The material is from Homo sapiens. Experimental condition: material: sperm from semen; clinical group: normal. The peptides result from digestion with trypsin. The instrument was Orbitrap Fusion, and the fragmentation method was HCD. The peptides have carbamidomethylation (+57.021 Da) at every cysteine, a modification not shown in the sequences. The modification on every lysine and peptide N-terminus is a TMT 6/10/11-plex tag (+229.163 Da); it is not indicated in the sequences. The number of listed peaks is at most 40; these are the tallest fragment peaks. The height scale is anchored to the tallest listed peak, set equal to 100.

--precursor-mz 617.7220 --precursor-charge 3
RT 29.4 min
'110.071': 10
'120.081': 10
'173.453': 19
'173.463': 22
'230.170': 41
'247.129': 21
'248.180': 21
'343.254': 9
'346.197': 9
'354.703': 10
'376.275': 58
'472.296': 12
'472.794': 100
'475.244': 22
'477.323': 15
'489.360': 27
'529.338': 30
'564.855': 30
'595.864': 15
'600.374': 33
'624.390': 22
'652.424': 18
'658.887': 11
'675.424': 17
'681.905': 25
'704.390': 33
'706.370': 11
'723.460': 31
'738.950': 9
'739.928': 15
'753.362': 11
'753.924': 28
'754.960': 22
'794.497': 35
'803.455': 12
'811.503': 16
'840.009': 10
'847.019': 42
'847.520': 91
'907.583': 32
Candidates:
1. IEKDIAAYIK	99%
Formula: C78[13C]12H150N15[15N]3O22 | Theoretical neutral mass: 1850.1486 Da | Mass error: -2.4 ppm | Bonds covered: 8 of 9 | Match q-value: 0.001 | Precursor neutral mass: 1850.144 Da | Peptide ends: one end was not made by the enzyme | Order not fixed by the main ion series: K3-D4
Assigned peaks: 472.79 = b4++; 376.28 = y1; 230.17 = cleaved tag; 794.50 = y5; 600.37 = b7++; 907.58 = y6; 723.46 = y4; 564.86 = b6++; 529.34 = b5++; 489.36 = y2; 681.91 = b8++; 754.96 = y9++; 652.42 = y3; 472.30 = b2; 343.25 = b1